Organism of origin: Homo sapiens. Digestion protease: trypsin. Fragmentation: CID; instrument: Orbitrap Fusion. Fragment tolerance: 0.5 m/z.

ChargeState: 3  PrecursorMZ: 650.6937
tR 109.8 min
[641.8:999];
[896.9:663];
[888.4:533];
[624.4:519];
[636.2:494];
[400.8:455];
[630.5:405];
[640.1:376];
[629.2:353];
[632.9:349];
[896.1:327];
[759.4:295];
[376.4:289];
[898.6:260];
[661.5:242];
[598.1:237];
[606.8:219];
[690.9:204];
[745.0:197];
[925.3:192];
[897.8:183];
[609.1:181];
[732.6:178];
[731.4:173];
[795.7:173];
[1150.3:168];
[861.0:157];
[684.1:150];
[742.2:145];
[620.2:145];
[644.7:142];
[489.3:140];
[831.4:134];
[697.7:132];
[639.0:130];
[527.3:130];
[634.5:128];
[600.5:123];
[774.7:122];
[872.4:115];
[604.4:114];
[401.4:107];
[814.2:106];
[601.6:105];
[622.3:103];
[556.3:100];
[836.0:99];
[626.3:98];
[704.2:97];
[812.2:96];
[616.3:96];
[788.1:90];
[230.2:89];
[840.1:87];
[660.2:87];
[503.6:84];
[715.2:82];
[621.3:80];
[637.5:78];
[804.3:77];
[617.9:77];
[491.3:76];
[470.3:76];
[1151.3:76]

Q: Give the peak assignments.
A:
  400.8 y6++
  795.7 y13++
  759.4 b5+
  872.4 b6+ +L
  888.4 b13++
  556.3 y4-NH3+
  745.0 y12++ or b11-H2O++

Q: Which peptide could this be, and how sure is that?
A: [TMT6plex]-MTPTVLYDVQELRR
Match confidence: 99%

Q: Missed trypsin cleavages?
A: n = 1; after R13.